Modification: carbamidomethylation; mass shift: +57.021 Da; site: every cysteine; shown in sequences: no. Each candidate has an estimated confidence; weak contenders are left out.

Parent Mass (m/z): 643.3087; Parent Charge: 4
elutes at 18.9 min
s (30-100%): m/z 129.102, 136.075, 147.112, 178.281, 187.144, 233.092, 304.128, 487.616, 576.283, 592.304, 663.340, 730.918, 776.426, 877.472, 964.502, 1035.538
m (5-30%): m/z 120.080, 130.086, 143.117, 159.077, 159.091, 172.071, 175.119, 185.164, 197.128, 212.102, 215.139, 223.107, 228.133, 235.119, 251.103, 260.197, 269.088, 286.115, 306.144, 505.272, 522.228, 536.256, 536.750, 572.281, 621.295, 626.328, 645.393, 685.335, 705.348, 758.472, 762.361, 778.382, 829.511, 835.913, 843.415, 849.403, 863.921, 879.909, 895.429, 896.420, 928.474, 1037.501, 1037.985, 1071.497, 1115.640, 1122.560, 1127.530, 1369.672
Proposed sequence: NGNPNGGGLPHWPEYDQKEGYLK (confidence 0.90)
Chemical formula: C115H164N32O36
Monoisotopic mass: 2569.1986 Da
Error: +2.8 ppm
Cleavages seen: 9 of 22
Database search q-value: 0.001
Protein match: Carboxylesterase 1D (Ces1d, Q8VCT4)
Location: 504-526
Observed mass: 2569.206 Da
Order not shown by the fragments: N1-G2, P4-N5, G6-L9, P10-H11, P13-E14, Y15-Y21
Fragment matches:
y1-H2O	129.10
y1-NH3	130.09
imm. Y	136.08
y1	147.11
imm. W	159.09
b2	172.07
GGL internal	228.13
y2	260.20
b3-NH3	269.09
b3	286.12
y9²⁺	572.28
y5-NH3	592.30
y11²⁺	685.34
y20³⁺	762.36
y12²⁺	778.38
y14²⁺	895.43
y18²⁺	1037.50
y11	1369.67

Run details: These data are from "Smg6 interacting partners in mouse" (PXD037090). Sample from Mus musculus. Conditions of this sample: material: chromatoid body from testis; genotype: Smg6 germ-cell conditional knockout (Ngn3-Cre); extract: DDX4 immunoprecipitation (chromatoid body isolation). The peptides come from proteins digested with trypsin. Spectra were acquired by HCD fragmentation; the instrument was LTQ Orbitrap Elite.